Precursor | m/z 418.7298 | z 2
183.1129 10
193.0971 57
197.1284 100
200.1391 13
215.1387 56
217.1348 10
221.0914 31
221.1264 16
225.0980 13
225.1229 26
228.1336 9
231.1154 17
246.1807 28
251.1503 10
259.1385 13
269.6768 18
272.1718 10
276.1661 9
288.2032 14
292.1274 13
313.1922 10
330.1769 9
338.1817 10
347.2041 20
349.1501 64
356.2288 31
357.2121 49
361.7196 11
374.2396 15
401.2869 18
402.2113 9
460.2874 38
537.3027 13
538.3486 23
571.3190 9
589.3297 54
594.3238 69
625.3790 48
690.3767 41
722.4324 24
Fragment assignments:
mz,ion
246.1807,y2
374.2396,y3
537.3027,y4
594.3238,y5
356.2288,y3-H2O
357.2121,y3-NH3
690.3767,y6-NH3
225.1229,b2-H2O
215.1387,a2
349.1501,GYQ internal
Proposed sequence: ELGYQVK
Posterior probability: 98%
Mods: none
Formula: C38H61N9O12
Precursor mass error: +1.3 ppm
Share of listed intensity explained: 38%
Cleavages seen: 4 of 6
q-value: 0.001
From protein: Nucleolar complex protein 2 (LMXM_18_1610, E9ARU5)
Protein's organism: Leishmania mexicana
Precursor neutral mass: 835.445 Da
Stretches of unproven order: E1-L2, V6-K7

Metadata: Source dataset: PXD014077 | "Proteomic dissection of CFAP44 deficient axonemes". The sample was obtained from Leishmania mexicana MHOM/GT/2001/U1103. Conditions of this sample: strain: MHOM/GT/2001/U1103 Cas9 T7; material: flagellar skeletons (axonemes) of promastigotes; genotype: parental (Cas9 T7); extract: detergent- and salt-insoluble flagellar skeleton fraction. Digestion: trypsin. Acquisition: HCD on Q Exactive.